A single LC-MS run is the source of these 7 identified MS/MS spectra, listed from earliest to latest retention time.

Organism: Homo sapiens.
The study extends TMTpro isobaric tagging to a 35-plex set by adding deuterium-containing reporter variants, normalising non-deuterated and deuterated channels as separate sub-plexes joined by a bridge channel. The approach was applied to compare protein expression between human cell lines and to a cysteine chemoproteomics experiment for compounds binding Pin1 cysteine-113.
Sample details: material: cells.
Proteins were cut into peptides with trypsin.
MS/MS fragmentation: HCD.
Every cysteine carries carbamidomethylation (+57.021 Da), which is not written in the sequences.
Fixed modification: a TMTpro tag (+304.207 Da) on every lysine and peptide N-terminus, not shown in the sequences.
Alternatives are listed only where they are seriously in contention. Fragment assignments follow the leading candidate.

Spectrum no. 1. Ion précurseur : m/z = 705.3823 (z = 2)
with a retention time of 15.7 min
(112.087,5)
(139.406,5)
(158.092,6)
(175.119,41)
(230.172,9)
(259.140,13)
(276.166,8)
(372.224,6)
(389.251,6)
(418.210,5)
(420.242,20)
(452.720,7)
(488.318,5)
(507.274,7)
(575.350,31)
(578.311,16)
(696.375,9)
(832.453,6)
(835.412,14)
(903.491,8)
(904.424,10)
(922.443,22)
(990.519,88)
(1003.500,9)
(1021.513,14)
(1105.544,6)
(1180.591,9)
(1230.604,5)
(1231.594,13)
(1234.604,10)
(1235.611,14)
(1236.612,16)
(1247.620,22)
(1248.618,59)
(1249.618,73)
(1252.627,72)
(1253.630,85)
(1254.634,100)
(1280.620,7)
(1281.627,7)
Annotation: [(175.119, "y1 +R"), (276.166, "y2 +T"), (389.251, "y3 +I"), (488.318, "y4 +V"), (575.350, "y5 +S"), (832.453, "y7 +QE"), (903.491, "y8 +A"), (990.519, "y9 +S"), (420.242, "b1 +D"), (507.274, "b2 +S"), (578.311, "b3 +A"), (835.412, "b5 +QE"), (922.443, "b6 +S"), (1021.513, "b7 +V"), (158.092, "y1-NH3"), (259.140, "y2-NH3"), (372.224, "y3-NH3"), (1003.500, "b7-H2O"), (696.375, "parent-H2O++"), (112.087, "immonium R-NH3")]
Peptide: DSAQESVITR - near certain, 99%
Modified residues: only the fixed ones | Molecular formula: C52[13C]7H101N15[15N]2O22 | Monoisotopic mass: 1408.7483 Da | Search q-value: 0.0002 | From protein: Rab GTPase-activating protein 1-like (RABGAP1L, Q5R372)

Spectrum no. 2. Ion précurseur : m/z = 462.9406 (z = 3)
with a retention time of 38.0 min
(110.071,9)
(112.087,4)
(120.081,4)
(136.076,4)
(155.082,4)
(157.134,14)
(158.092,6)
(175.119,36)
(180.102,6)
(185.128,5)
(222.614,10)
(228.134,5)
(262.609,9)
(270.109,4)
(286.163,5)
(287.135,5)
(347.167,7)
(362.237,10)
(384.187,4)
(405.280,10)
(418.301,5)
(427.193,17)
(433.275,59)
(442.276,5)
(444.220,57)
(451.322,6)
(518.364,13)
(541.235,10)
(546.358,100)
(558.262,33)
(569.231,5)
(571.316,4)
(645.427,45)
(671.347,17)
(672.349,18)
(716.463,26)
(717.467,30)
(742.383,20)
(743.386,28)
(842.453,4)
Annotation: [(175.119, "y1 +R"), (347.167, "y3 +GD"), (444.220, "y4 +P"), (222.614, "y4++"), (558.262, "y5 +N"), (671.347, "y6 +I"), (742.383, "y7 +A"), (362.237, "b1 +G"), (433.275, "b2 +A"), (546.358, "b3 +L"), (645.427, "b4 +V"), (716.463, "b5 +A"), (158.092, "y1-NH3"), (427.193, "y4-NH3"), (541.235, "y5-NH3"), (405.280, "a2"), (518.364, "a3"), (155.082, "PG internal"), (157.134, "AL-CO internal"), (185.128, "AL internal"), (228.134, "IN internal"), (270.109, "PGD internal"), (112.087, "immonium R-NH3")]
Peptide: GALVAINPGDR - near certain, 99%
Modified residues: only the fixed ones | Molecular formula: C54[13C]7H104N16[15N]2O18 | Monoisotopic mass: 1385.7952 Da | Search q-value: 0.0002 | From protein: Thiopurine S-methyltransferase (TPMT, P51580)

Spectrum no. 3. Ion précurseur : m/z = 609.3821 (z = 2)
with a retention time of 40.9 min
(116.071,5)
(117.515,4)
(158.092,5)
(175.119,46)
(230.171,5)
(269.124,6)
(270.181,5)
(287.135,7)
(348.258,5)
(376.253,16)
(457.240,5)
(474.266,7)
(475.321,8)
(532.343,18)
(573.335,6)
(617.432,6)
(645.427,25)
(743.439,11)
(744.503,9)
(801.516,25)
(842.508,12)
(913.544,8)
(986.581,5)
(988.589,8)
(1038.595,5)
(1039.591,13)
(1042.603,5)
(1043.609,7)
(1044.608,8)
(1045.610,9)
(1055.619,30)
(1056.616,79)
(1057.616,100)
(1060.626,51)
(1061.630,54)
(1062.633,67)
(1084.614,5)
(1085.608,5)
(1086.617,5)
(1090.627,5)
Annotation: [(175.119, "y1 +R"), (474.266, "y4 +GIE"), (573.335, "y5 +V"), (743.439, "y7 +GI"), (842.508, "y8 +V"), (376.253, "b1 +A"), (475.321, "b2 +V"), (532.343, "b3 +G"), (645.427, "b4 +I"), (744.503, "b5 +V"), (801.516, "b6 +G"), (158.092, "y1-NH3"), (287.135, "y2-NH3"), (457.240, "y4-NH3"), (348.258, "a1"), (617.432, "a4"), (270.181, "VGI internal")]
Peptide: AVGIVGIER - near certain, 99%
Modified residues: only the fixed ones | Molecular formula: C48[13C]7H97N13[15N]2O15 | Monoisotopic mass: 1216.7464 Da | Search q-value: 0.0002 | From protein: Vacuolar protein-sorting-associated protein 36 (VPS36, Q86VN1)

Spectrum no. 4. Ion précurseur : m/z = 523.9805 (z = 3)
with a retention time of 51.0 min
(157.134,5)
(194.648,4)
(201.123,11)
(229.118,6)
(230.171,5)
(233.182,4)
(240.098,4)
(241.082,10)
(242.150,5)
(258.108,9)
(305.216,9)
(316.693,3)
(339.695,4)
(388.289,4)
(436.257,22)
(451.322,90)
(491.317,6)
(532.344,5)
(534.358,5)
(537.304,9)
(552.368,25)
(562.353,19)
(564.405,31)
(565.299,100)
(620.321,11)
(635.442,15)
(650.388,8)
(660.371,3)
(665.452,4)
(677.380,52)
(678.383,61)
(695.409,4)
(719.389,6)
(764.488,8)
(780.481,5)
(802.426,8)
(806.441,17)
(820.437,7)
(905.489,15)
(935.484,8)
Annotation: [(451.322, "y1 +K"), (564.405, "y2 +I"), (635.442, "y3 +A"), (764.488, "y4 +E"), (436.257, "b1 +M"), (565.299, "b2 +E"), (678.383, "b3 +I"), (806.441, "b4 +Q"), (935.484, "b5 +E"), (660.371, "b3-H2O"), (537.304, "a2"), (650.388, "a3"), (240.098, "QE-H2O internal"), (242.150, "IQ internal"), (258.108, "QE internal"), (305.216, "tag ion")]
Peptide: MEIQEAIK - near certain, 99%
Modified residues: only the fixed ones | Molecular formula: C57[13C]14H122N12[15N]4O20S | Monoisotopic mass: 1568.9093 Da | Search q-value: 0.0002 | From protein: SWI/SNF-related matrix-associated actin-dependent regulator of chromatin subfamily D member 2 (SMARCD2, Q92925)

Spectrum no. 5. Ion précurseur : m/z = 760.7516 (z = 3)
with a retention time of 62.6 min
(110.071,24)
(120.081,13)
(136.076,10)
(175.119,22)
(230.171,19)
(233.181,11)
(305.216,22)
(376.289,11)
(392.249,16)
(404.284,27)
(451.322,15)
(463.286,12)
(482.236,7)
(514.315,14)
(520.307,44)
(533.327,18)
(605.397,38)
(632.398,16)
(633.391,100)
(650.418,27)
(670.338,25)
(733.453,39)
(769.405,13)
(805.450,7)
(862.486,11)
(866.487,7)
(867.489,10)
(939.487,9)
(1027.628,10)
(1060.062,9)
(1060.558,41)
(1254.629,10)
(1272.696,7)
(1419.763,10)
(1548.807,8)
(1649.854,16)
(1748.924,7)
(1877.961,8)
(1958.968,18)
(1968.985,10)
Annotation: [(175.119, "y1 +R"), (482.236, "y4 +SGY"), (1027.628, "y6 +IK"), (514.315, "y6++"), (404.284, "b1 +V"), (533.327, "b2 +E"), (632.398, "b3 +V"), (733.453, "b4 +T"), (862.486, "b5 +E"), (376.289, "a1"), (120.081, "immonium F"), (136.076, "immonium Y"), (305.216, "tag ion")]
Peptide: VEVTEFEDIKSGYR - near certain, 99%
Modified residues: only the fixed ones | Molecular formula: C90[13C]14H164N20[15N]4O32 | Monoisotopic mass: 2279.2295 Da | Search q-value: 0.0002

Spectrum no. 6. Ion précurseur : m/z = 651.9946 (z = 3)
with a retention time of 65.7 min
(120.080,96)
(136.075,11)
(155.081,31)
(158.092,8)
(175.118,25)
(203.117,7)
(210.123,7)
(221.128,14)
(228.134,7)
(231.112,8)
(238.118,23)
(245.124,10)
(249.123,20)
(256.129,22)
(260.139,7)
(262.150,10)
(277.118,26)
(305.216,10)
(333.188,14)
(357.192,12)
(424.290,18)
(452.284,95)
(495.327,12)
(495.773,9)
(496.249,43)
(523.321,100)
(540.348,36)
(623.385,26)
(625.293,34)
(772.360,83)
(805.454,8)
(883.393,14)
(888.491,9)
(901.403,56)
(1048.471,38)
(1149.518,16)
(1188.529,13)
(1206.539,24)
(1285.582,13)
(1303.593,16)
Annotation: [(175.118, "y1 +R"), (262.150, "y2 +S"), (333.188, "y3 +A"), (496.249, "y4 +Y"), (625.293, "y5 +E"), (772.360, "y6 +F"), (901.403, "y7 +E"), (1048.471, "y8 +F"), (1149.518, "y9 +T"), (1206.539, "y10 +G"), (1303.593, "y11 +P"), (452.284, "b1 +F"), (523.321, "b2 +A"), (805.454, "b5 +QPG"), (158.092, "y1-NH3"), (245.124, "y2-NH3"), (883.393, "y7-H2O"), (1188.529, "y10-H2O"), (1285.582, "y11-H2O"), (888.491, "b6-H2O"), (424.290, "a1"), (495.327, "a2"), (623.385, "a3"), (155.081, "PG internal"), (221.128, "TF-CO internal"), (231.112, "TF-H2O internal"), (238.118, "PGT-H2O internal"), (249.123, "TF internal"), (256.129, "PGT internal"), (277.118, "FE internal"), (120.080, "immonium F"), (136.075, "immonium Y"), (305.216, "tag ion")]
Peptide: FAQPGTFEFEYASR - near certain, 99%
Modified residues: only the fixed ones | Molecular formula: C85[13C]7H129N19[15N]2O26 | Monoisotopic mass: 1952.9593 Da | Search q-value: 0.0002 | From protein: Paraspeckle component 1 (PSPC1, Q8WXF1)

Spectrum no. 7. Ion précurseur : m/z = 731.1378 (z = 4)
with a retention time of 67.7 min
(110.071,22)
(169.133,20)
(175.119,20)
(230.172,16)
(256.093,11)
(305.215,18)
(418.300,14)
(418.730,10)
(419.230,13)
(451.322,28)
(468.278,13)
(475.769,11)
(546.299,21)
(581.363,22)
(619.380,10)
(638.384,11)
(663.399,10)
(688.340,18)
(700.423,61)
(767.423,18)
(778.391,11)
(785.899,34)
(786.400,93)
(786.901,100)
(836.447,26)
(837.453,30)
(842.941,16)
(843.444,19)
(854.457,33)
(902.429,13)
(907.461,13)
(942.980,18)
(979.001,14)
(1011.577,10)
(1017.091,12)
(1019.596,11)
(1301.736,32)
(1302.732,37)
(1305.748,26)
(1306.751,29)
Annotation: [(175.119, "y1 +R"), (546.299, "y6"), (902.429, "y10"), (785.899, "y16++"), (468.278, "b1 +Y"), (581.363, "b2 +I"), (638.384, "b3 +G"), (767.423, "b4 +E"), (854.457, "b5 +S"), (836.447, "b5-H2O"), (305.215, "tag ion")]
Peptide: YIGESLAAELPVSTQRPGSDTVGGGR - very likely, 90%
Modified residues: only the fixed ones | Molecular formula: C119[13C]7H206N34[15N]2O43 | Monoisotopic mass: 2920.5215 Da | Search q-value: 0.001 | From protein: Germinal-center associated nuclear protein (MCM3AP, O60318)